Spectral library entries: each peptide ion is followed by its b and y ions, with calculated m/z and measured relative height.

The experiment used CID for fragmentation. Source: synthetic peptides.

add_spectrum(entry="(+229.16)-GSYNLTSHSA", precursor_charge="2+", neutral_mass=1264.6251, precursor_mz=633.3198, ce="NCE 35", data=[(314.1459,8,"y3+"),(374.2237,1,"b2+"),(401.1779,5,"y4+"),(502.2256,5,"y5+"),(537.2870,19,"b3+"),(545.2800,35,"b8++"),(588.7960,100,"b9++"),(615.3097,26,"y6+"),(651.3300,10,"b4+"),(764.4140,16,"b5+"),(865.4617,34,"b6+"),(952.4937,45,"b7+")])

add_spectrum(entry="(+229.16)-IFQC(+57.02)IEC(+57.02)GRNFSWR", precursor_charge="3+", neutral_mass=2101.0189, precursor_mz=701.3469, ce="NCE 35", data=[(343.2543,38,"b1+"),(361.1983,6,"y2+"),(433.2250,3,"y6++"),(448.2303,8,"y3+"),(461.7357,3,"y7++"),(490.3227,15,"b2+"),(541.7510,74,"y8++"),(595.2987,12,"y4+"),(606.2723,9,"y9++"),(618.3813,32,"b3+"),(662.8144,16,"y10++"),(709.3416,10,"y5+"),(742.8297,14,"y11++"),(754.3710,14,"b10++"),(778.4119,23,"b4+"),(806.8590,11,"y12++"),(827.9052,15,"b11++"),(871.4212,58,"b12++"),(880.3932,100,"y13++"),(891.4960,14,"b5+"),(922.4642,6,"y7+"),(964.4609,49,"b13++"),(1020.5386,27,"b6+"),(1082.4949,2,"y8+"),(1180.5692,3,"b7+"),(1211.5375,1,"y9+"),(1237.5907,2,"b8+")])

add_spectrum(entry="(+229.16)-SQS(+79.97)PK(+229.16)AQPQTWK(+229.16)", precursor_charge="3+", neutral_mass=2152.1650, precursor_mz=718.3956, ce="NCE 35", data=[(317.2022,2,"b1+"),(376.2757,5,"y1+"),(445.2608,5,"b2+"),(533.7886,5,"b5++"),(562.3550,7,"y2+"),(569.3071,9,"b6++"),(612.2592,1,"b3+"),(633.3364,24,"b7++"),(663.4027,7,"y3+"),(681.8628,2,"b8++"),(709.3120,1,"b4+"),(745.8921,2,"b9++"),(771.4639,100,"y9++"),(791.4613,2,"y4+"),(796.4159,1,"b10++"),(854.9630,2,"y10++"),(888.5141,39,"y5+"),(889.4556,16,"b11++"),(1016.5726,4,"y6+"),(1087.6097,5,"y7+"),(1265.6655,1,"b7+")])

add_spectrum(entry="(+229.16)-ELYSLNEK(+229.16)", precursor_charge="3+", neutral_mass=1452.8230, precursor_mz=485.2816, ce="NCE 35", data=[(310.1843,9,"y3++"),(359.2128,1,"b1+"),(366.7263,8,"y4++"),(376.2757,47,"y1+"),(410.2423,6,"y5++"),(472.2969,8,"b2+"),(491.7740,1,"y6++"),(505.3183,35,"y2+"),(548.3160,6,"y7++"),(619.3613,100,"y3+"),(635.3602,8,"b3+"),(722.3922,9,"b4+"),(732.4453,5,"y4+"),(819.4774,1,"y5+"),(835.4763,4,"b5+")])

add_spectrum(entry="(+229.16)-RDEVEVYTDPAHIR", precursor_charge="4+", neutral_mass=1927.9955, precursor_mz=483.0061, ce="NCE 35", data=[(175.1190,1,"y1+"),(213.1346,5,"y3++"),(248.6532,2,"y4++"),(251.1528,1,"b2++"),(288.2030,5,"y2+"),(297.1795,53,"y5++"),(315.6741,1,"b3++"),(354.6930,1,"y6++"),(425.2619,15,"y3+"),(429.7296,8,"b5++"),(476.9088,2,"y12+++"),(496.2990,7,"y4+"),(536.2827,1,"y9++"),(547.9406,2,"b12+++"),(560.7955,7,"b7++"),(585.6352,1,"b13+++"),(593.3518,8,"y5+"),(611.3193,4,"b8++"),(668.8328,100,"b9++"),(752.8777,4,"b11++")])

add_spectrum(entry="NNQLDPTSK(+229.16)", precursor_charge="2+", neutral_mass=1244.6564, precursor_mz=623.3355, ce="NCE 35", data=[(229.0931,5,"b2+"),(331.2077,2,"y4++"),(357.1517,21,"b3+"),(376.2757,8,"y1+"),(463.3078,8,"y2+"),(470.2358,23,"b4+"),(509.2925,4,"y7++"),(564.3555,3,"y3+"),(566.3140,3,"y8++"),(585.2627,42,"b5+"),(661.4082,100,"y4+"),(776.4351,47,"y5+"),(783.3632,3,"b7+"),(870.3952,3,"b8+"),(889.5192,18,"y6+"),(1017.5778,3,"y7+")])

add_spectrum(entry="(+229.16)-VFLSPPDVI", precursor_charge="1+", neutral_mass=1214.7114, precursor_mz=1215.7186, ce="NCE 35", data=[(443.2500,1,"y4+"),(476.3070,21,"b2+"),(540.3028,40,"y5+"),(589.3911,42,"b3+"),(627.3348,4,"y6+"),(676.4232,100,"b4+"),(773.4759,2,"b5+"),(887.4873,4,"y8+"),(985.5556,90,"b7+"),(1084.6240,56,"b8+")])

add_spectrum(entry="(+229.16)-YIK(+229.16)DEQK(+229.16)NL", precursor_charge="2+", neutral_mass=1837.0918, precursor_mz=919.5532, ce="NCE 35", data=[(393.2336,8,"b1+"),(489.8049,4,"b4++"),(506.3176,5,"b2+"),(603.4027,17,"y3+"),(618.3555,3,"b6++"),(666.8980,5,"y7++"),(723.4401,14,"y8++"),(731.4613,18,"y4+"),(796.9844,38,"b7++"),(854.0059,100,"b8++"),(860.5039,63,"y5+"),(863.5755,32,"b3+"),(975.5308,20,"y6+"),(978.6024,88,"b4+"),(1107.6450,13,"b5+"),(1235.7036,8,"b6+"),(1332.7887,13,"y7+"),(1445.8728,6,"y8+")])

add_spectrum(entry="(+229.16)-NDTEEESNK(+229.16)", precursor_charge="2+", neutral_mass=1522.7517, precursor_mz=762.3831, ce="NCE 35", data=[(344.2131,13,"b1+"),(376.2757,17,"y1+"),(459.2401,100,"b2+"),(490.3187,17,"y2+"),(533.2667,4,"y7++"),(560.2878,13,"b3+"),(577.3507,58,"y3+"),(590.7802,4,"y8++"),(689.3303,35,"b4+"),(706.3933,49,"y4+"),(818.3729,41,"b5+"),(835.4359,31,"y5+"),(947.4155,35,"b6+"),(964.4785,18,"y6+"),(1034.4475,14,"b7+"),(1065.5261,77,"y7+"),(1148.4905,15,"b8+"),(1180.5531,13,"y8+")])

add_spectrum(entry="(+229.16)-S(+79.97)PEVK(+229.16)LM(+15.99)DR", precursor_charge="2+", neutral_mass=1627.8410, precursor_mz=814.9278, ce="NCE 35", data=[(275.6363,1,"y4++"),(290.1459,3,"y2+"),(397.1686,50,"b1+"),(437.1813,4,"y3+"),(454.2653,3,"y5++"),(494.2213,7,"b2+"),(503.7995,6,"y6++"),(540.2988,10,"b5++"),(550.2654,17,"y4+"),(568.3207,4,"y7++"),(616.8472,51,"y8++"),(623.2639,26,"b3+"),(670.3585,14,"b7++"),(722.3323,27,"b4+"),(727.8719,26,"b8++"),(907.5233,27,"y5+"),(1006.5917,25,"y6+"),(1079.5902,9,"b5+"),(1135.6343,9,"y7+"),(1232.6870,100,"y8+"),(1339.7097,4,"b7+"),(1454.7367,55,"b8+")])

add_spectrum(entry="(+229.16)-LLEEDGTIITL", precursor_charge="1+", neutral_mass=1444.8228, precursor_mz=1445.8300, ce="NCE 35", data=[(456.3383,7,"b2+"),(585.3809,21,"b3+"),(714.4235,21,"b4+"),(732.4138,4,"y7+"),(829.4504,100,"b5+"),(886.4719,18,"b6+"),(987.5196,57,"b7+"),(1100.6036,75,"b8+"),(1103.5830,4,"y10+"),(1213.6877,71,"b9+"),(1314.7355,18,"b10+")])